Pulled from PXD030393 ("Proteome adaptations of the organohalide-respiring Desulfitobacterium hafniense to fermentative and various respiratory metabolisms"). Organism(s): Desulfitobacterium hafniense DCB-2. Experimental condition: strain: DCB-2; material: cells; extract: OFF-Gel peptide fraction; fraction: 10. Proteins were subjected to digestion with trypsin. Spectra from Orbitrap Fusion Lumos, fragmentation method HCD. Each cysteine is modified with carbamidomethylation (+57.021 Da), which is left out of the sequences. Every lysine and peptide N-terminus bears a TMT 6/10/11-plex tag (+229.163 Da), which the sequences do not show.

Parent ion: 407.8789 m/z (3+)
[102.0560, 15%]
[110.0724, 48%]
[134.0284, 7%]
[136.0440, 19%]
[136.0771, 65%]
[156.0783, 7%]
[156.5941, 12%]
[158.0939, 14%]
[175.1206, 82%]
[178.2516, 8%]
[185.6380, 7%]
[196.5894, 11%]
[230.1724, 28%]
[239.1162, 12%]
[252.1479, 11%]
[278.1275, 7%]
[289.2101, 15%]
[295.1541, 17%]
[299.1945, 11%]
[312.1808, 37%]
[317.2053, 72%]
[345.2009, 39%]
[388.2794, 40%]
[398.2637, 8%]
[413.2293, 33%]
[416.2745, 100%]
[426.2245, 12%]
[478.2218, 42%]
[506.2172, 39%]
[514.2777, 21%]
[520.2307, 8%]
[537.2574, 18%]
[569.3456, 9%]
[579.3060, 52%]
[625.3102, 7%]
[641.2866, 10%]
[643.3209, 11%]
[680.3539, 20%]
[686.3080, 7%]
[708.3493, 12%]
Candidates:
1. SVM(diox)ETTHR, 0.90
Molecular formula: C46[13C]4H85N14[15N]O18S
Monoisotopic mass: 1220.6022 Da
Error: +10.3 ppm
Intensity explained: 66%
Bond coverage: 7 of 7
Source protein: Phosphoribulokinase/uridine kinase (Dhaf_3054, B8G016)
Residues: 2-9
Taxon: Desulfitobacterium hafniense
Neutral mass: 1220.615 Da
Stretches of unproven order: none
Identified fragments:
imm(E)	102.0560
imm(H)	110.0724
y2++	156.5941
y1-NH3	158.0939
y1	175.1206
whole tag	230.1724
internal TH	239.1162
a1	289.2101
y2-NH3	295.1541
y2	312.1808
b1	317.2053
a2	388.2794
b2-H2O	398.2637
y3	413.2293
b2	416.2745
y4	514.2777
b3	579.3060
y5-H2O	625.3102
y5	643.3209
a4	680.3539
b4	708.3493